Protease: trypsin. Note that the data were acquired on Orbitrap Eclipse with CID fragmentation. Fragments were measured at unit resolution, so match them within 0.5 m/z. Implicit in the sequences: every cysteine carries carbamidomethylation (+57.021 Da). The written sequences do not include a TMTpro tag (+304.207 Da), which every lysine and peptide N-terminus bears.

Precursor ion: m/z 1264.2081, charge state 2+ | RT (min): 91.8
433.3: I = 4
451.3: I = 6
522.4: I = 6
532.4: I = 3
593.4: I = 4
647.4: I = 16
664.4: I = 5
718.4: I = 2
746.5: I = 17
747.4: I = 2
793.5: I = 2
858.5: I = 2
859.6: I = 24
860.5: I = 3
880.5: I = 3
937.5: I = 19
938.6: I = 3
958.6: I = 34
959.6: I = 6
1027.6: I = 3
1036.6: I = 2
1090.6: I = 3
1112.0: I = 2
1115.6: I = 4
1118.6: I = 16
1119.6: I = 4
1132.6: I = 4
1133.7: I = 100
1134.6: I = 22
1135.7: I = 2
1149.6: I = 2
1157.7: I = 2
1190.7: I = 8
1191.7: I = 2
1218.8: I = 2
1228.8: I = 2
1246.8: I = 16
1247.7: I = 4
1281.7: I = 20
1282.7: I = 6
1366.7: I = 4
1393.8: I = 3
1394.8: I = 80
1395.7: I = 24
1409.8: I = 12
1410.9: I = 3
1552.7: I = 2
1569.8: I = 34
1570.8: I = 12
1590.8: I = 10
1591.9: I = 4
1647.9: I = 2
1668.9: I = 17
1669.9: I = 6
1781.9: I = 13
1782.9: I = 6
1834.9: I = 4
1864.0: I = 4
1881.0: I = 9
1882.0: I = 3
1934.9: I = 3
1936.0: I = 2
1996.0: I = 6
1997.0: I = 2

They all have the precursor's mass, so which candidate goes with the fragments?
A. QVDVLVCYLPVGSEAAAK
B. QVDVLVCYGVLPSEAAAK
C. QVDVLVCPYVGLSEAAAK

Selected: A, QVDVLVCYLPVGSEAAAK. b and y ion matches: 29 for A, 25 for B and 23 for C.

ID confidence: very strong
Marked peaks:
  1133.7 y9
  1394.8 b9
  958.6 b6
  1569.8 y12
  859.6 b5
  1395.7 b9 isotope
  1134.6 y9 isotope
  1281.7 b8
  937.5 y7
  746.5 b4
  1668.9 y13
  1246.8 y10
  647.4 b3
  1118.6 b7
  1781.9 y14
  1409.8 y11
  1570.8 y12 isotope
  1590.8 b11
  1881.0 y15
  1669.9 y13 isotope
  451.3 y1
  959.6 b6 isotope
  1282.7 b8 isotope
  1996.0 y16
  1782.9 y14 isotope
  522.4 y2
  664.4 y4
  593.4 y3
  1366.7 a9
  1247.7 y10 isotope
  1115.6 y9-H2O
  1119.6 b7 isotope
  1591.9 b11 isotope
  1864.0 b14
  433.3 b1
  1410.9 y11 isotope
  860.5 b5 isotope
  1934.9 b15
  1882.0 y15 isotope
  880.5 y6
  938.6 y7 isotope
  532.4 b2
  1090.6 a7
  747.4 b4 isotope
  1997.0 y16 isotope
  1552.7 y12-NH3
  1936.0 b15 isotope
  1036.6 y8
  793.5 y5
  1647.9 b12
  1228.8 y10-H2O
  718.4 a4